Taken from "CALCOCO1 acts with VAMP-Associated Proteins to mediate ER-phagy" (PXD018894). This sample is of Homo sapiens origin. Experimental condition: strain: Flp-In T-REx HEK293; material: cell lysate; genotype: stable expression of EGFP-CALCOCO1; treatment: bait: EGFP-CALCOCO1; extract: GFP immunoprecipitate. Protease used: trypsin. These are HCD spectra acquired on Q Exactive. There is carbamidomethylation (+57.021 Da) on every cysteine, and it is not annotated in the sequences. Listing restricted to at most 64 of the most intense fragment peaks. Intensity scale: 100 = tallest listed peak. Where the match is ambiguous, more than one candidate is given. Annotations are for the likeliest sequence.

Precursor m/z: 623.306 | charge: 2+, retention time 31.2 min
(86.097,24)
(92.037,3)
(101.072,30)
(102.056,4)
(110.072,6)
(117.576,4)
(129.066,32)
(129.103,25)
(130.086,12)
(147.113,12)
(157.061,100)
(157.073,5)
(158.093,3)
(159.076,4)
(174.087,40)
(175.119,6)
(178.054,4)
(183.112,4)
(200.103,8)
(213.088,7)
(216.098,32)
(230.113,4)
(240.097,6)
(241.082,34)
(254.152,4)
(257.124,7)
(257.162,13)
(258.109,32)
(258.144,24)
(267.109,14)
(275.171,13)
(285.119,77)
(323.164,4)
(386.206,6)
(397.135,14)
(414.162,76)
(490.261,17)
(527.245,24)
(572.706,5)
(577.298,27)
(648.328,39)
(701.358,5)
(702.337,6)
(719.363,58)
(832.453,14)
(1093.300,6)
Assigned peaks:
  86.097 imm. L/I
  101.072 imm. Q
  102.056 imm. E
  129.066 a2
  129.103 y1-H2O
  130.086 y1-NH3
  147.113 y1
  157.061 b2
  159.076 int. AS
  200.103 int. AQ
  216.098 int. SQ
  230.113 int. AAS
  240.097 int. QE-H2O
  257.124 a3
  257.162 y2-H2O
  258.109 int. QE
  258.144 y2-NH3
  267.109 b3-H2O
  275.171 y2
  285.119 b3
  386.206 y3-NH3
  397.135 b4-NH3
  414.162 b4
  490.261 y4
  527.245 b5
  577.298 y5
  648.328 y6
  701.358 y7-H2O
  702.337 y7-NH3
  719.363 y7
  832.453 y8
Likeliest peptide: (fo)-GAQELAASSQQK - 0.85
Mods: formylation on the N-terminus
Calculated monoisotopic mass: 1244.5997 Da
Bonds covered: 9 of 11
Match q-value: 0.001
Source protein: Calcium-binding and coiled-coil domain-containing protein 1 (CALCOCO1, Q9P1Z2)
Location: 347-358
Protein's organism: Homo sapiens
Neutral mass: 1244.597 Da